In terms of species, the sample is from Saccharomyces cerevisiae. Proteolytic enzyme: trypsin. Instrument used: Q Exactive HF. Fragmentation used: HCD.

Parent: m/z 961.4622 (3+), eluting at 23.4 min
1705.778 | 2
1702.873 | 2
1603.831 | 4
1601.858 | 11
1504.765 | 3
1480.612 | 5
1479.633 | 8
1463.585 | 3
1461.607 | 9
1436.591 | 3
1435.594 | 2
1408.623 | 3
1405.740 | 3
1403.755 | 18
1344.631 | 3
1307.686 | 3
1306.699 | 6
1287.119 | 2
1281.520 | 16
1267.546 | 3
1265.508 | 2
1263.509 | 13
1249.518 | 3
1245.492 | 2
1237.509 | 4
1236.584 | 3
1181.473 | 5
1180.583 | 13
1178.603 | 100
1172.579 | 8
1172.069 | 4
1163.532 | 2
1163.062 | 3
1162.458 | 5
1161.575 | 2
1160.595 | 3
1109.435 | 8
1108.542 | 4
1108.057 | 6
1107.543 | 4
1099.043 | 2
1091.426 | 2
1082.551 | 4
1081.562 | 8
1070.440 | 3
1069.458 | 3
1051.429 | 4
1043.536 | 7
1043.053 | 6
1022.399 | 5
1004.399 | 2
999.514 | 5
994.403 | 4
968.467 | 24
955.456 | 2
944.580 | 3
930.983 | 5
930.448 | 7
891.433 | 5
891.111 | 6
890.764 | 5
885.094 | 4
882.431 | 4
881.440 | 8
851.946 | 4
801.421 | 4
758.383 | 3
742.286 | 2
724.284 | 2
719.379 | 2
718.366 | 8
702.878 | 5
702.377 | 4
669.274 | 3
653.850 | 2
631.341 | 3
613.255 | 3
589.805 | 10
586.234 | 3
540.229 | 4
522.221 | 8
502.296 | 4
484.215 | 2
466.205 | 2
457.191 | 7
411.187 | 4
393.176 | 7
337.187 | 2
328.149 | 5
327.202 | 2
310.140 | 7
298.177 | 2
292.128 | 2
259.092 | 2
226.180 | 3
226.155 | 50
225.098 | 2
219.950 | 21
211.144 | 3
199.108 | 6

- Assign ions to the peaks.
  199.11 -> internal TP; 211.14 -> internal PL; 225.10 -> internal SH; 226.16 -> internal PK; 259.09 -> internal EE; 292.13 -> b3-H2O+; 298.18 -> internal PLS; 310.14 -> b3+; 327.20 -> internal TPK; 328.15 -> internal PTE; 393.18 -> b4-H2O+; 411.19 -> b4+; 457.19 -> internal PTEE; 502.30 -> y4+; 522.22 -> b5-H2O+; 540.23 -> b5+; 586.23 -> internal PTEEE; 589.81 -> y10++; 631.34 -> y5+; 653.85 -> y11++; 669.27 -> b6+; 702.38 -> y12++; 702.88 -> y12++ iso1; 718.37 -> y6+; 801.42 -> y14++; 851.95 -> y15++; 881.44 -> y7+; 890.76 -> y24+++; 930.98 -> y17++; 955.46 -> precursor-H2O+++; 968.47 -> y8+; 994.40 -> a9+; 999.51 -> y18++; 1004.40 -> b9-H2O+; 1022.40 -> b9+; 1043.05 -> y19++; 1081.56 -> y9+; 1091.43 -> b10-H2O+; 1099.04 -> y20-NH3++; 1107.54 -> y20++; 1109.44 -> b10+; 1160.60 -> y10-H2O+; 1161.58 -> y10-NH3+; 1162.46 -> b11-H2O+; 1163.06 -> y21-H2O++; 1172.07 -> y21++; 1172.58 -> y21++ iso1; 1178.60 -> y10+; 1236.58 -> y22++; 1263.51 -> b12-H2O+; 1281.52 -> b12+; 1287.12 -> y23++; 1306.70 -> y11+; 1403.76 -> y12+; 1461.61 -> b14-H2O+; 1479.63 -> b14+; 1601.86 -> y14+; 1702.87 -> y15+

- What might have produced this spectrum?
  #1 (-17.03)-QTPTEEESHSATPTPKPLSYSEVVER (99%)